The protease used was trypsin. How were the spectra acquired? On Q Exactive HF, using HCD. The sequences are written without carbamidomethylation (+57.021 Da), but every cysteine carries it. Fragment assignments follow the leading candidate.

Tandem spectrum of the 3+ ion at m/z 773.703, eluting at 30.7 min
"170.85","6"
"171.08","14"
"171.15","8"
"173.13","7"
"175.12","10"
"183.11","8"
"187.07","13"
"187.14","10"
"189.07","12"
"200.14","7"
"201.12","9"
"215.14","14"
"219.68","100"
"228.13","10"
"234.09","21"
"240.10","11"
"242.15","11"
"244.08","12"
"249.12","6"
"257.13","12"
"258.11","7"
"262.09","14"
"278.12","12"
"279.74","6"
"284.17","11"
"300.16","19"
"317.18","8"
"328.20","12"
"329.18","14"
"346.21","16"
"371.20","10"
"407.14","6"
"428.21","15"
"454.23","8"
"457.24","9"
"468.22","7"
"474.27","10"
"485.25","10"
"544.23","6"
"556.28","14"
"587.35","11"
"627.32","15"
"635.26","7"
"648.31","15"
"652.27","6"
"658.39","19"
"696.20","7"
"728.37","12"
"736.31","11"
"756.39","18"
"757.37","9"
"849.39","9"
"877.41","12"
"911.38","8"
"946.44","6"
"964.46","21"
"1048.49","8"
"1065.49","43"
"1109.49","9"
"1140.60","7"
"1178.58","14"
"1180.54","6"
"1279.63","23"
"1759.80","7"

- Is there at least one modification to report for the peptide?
  Negative.

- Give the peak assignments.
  {"284.17": "y2+", "371.20": "y3+", "485.25": "y4+", "648.31": "y5+", "877.41": "y7+", "964.46": "y8+", "1065.49": "y9+", "1178.58": "y10+", "1279.63": "y11+", "262.09": "b2+", "652.27": "b5+", "468.22": "y4-NH3+", "946.44": "y8-H2O+", "244.08": "b2-H2O+", "407.14": "b3-H2O+", "635.26": "b5-NH3+", "234.09": "a2+"}

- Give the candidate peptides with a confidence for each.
  CTYNLSSTLTLTSTQYNSHK, probability 0.99

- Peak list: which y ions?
  y2, y3, y4, y5, y7, y8, y9, y10 and y11.